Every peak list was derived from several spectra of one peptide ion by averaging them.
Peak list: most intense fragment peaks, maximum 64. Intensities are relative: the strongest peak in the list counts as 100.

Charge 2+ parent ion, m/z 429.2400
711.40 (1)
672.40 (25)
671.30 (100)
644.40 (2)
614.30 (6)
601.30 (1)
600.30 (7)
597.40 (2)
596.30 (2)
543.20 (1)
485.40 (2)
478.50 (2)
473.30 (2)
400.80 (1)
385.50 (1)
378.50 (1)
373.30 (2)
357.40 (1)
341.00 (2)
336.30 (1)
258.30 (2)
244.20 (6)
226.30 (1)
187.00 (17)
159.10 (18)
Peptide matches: {"SVADQLPK": "99%"}
Modifications: none; Protein: D-cysteine desulfhydrase (dcyD, P76316)
Ion assignments: 244.20: y2, 485.40: y4, 600.30: y5, 671.30: y6, 187.00: b2, 258.30: b3, 614.30: b6, 711.40: b7, 596.30: b6-H2O, 159.10: a2, 601.30: y5 iso1, 672.40: y6 iso1

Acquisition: This sample is of Escherichia coli origin. Fragmented by CID. MS2 resolution: low (0.5 m/z tolerance).